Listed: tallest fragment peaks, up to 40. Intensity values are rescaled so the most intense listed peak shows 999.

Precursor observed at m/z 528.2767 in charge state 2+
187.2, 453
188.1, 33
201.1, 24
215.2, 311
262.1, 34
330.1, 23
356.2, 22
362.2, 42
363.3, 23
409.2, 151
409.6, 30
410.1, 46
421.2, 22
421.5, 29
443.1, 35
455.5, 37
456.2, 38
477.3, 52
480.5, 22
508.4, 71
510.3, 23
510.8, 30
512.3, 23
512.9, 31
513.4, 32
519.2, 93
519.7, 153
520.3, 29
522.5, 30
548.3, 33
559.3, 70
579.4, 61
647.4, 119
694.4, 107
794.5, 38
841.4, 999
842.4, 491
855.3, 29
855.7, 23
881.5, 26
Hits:
1. TIFDAVFSR - 99%
Modifications: none; Precursor mass error: -5.6 ppm; Matched intensity: 79%; Bond coverage: 7 of 8; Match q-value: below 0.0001; Taxon: Prymnesium parvum; Precursor neutral mass: 1054.539 Da
Marked peaks:
ion	m/z
y7	841.4
y7 isotope	842.4
a2	187.2
b2	215.2
y3	409.2
b6	647.4
y6	694.4
p-18^2	519.2
y4	508.4
y5	579.4
b4	477.3
b3	362.2
b7	794.5
y2	262.1
b5	548.3
b8	881.5
y7^2	421.2

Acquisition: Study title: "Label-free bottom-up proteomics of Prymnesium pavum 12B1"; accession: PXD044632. Sample source (organism): Prymnesium parvum. Sample conditions: strain: 12B1; material: lyophilized cell pellet; extract: tryptic peptides (urea/SDS lysate). Digestion protease: trypsin. Spectra were recorded on Orbitrap Fusion using CID fragmentation. Fragments were measured at unit resolution, so match them within 0.5 m/z.